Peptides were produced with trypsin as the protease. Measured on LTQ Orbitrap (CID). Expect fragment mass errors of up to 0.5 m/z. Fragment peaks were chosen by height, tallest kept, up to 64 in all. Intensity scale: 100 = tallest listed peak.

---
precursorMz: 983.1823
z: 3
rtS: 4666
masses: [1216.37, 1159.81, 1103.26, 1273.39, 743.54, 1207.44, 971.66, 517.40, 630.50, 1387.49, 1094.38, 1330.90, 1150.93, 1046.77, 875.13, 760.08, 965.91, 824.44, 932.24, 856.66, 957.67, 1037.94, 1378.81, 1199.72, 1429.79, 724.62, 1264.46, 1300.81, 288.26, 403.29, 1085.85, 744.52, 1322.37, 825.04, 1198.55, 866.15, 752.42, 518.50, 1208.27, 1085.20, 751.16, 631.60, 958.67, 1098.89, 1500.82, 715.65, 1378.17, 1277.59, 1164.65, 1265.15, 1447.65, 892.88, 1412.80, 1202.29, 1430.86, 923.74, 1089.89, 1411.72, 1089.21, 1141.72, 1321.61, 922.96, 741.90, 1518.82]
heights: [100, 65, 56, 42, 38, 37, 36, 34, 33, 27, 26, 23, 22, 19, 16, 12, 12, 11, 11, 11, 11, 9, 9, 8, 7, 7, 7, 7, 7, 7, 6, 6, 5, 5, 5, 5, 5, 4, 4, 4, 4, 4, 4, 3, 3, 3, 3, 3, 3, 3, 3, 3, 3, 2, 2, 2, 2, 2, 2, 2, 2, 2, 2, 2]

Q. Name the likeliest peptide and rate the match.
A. SSIQHAGAPWELGLAETNQTLLLNDLR
Confidence: very high, 99%

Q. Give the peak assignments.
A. 403.29 (y3) | 517.40 (y4) | 630.50 (y5) | 631.60 (y5 isotope) | 724.62 (b14 2+) | 743.54 (y6) | 744.52 (y6 isotope) | 752.42 (b8) | 760.08 (b15 2+) | 824.44 (b16 2+) | 856.66 (y7) | 866.15 (b17-H2O 2+) | 875.13 (b17 2+) | 892.88 (y16 2+) | 932.24 (b18 2+) | 957.67 (y8) | 958.67 (y8 isotope) | 1037.94 (b20-H2O 2+ or b20-NH3 2+) | 1046.77 (b20 2+) | 1085.85 (y9) | 1094.38 (b21-H2O 2+) | 1098.89 (y19 2+) | 1103.26 (b21 2+) | 1150.93 (b22-H2O 2+) | 1159.81 (b22 2+) | 1164.65 (b11) | 1199.72 (y10) | 1207.44 (b23-H2O 2+) | 1216.37 (b23 2+) | 1273.39 (b24 2+) | 1277.59 (b12) | 1300.81 (y11) | 1330.90 (y24 2+ or b25 2+) | 1387.49 (y25 2+ or b26 2+) | 1412.80 (y12-NH3) | 1518.82 (b15)

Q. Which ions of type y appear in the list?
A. y3, y4, y5, y6, y7, y8, y9, y10, y11, y16 and y19.

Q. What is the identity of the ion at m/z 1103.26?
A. The ion b21 2+ accounts for m/z 1103.26: the first 21 residues (SSIQHAGAPWELGLAETNQTL), charge 2+.